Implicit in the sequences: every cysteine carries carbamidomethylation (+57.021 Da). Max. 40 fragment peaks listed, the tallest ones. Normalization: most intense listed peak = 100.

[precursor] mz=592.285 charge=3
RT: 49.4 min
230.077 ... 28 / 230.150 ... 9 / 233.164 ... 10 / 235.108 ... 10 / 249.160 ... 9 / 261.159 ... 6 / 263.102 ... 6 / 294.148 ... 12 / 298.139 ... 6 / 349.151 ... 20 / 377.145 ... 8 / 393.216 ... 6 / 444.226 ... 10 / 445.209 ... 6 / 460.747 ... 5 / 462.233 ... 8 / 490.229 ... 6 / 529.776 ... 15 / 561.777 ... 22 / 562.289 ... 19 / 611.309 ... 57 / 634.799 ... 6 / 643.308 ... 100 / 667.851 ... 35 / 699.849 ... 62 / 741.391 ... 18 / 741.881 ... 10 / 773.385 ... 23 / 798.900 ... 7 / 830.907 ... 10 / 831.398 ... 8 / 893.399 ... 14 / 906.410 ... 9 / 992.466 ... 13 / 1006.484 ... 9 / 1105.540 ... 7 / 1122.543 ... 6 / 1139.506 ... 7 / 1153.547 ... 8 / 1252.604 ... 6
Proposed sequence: GGDFLYSDREIEVM(+15.99)K
Conf.: 0.99
Alternatives: none
Mods: oxidation on M14; Chemical formula: C77H119N19O27S; Calculated monoisotopic mass: 1773.8244 Da; Bonds covered: 7 of 14; Protein's organism: Homo sapiens; Measured neutral mass: 1773.833 Da; Order taken from the database: G1-D3, S7-D8, R9-E12, M14-K15
Matched peaks:
230.077 ... 28 (b3+) / 230.150 ... 9 (y2-CH4SO+) / 233.164 ... 10 (FL-CO internal) / 235.108 ... 10 (DF-CO internal) / 249.160 ... 9 (?) / 261.159 ... 6 (FL internal) / 263.102 ... 6 (DF internal) / 294.148 ... 12 (y2+) / 298.139 ... 6 (?) / 349.151 ... 20 (a4+) / 377.145 ... 8 (b4+) / 393.216 ... 6 (y3+) / 444.226 ... 10 (?) / 445.209 ... 6 (?) / 460.747 ... 5 (y7++) / 462.233 ... 8 (a5+) / 490.229 ... 6 (b5+) / 529.776 ... 15 (y9-CH4SO++) / 561.777 ... 22 (y9++) / 562.289 ... 19 (?) / 611.309 ... 57 (y10-CH4SO++) / 634.799 ... 6 (y10-NH3++) / 643.308 ... 100 (y10++) / 667.851 ... 35 (y11-CH4SO++) / 699.849 ... 62 (y11++) / 741.391 ... 18 (?) / 741.881 ... 10 (?) / 773.385 ... 23 (y12++) / 798.900 ... 7 (?) / 830.907 ... 10 (?) / 831.398 ... 8 (?) / 893.399 ... 14 (?) / 906.410 ... 9 (?) / 992.466 ... 13 (?) / 1006.484 ... 9 (?) / 1105.540 ... 7 (?) / 1122.543 ... 6 (y9+) / 1139.506 ... 7 (?) / 1153.547 ... 8 (?) / 1252.604 ... 6 (?)

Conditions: Species: Homo sapiens. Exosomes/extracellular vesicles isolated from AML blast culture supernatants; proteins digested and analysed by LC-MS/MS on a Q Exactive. Experimental condition: material: exosomes (extracellular vesicles) from AML blasts; clinical group: acute myeloid leukemia; method: LC-MS/MS, Q Exactive. Proteins were subjected to digestion with trypsin. Fragmentation = HCD.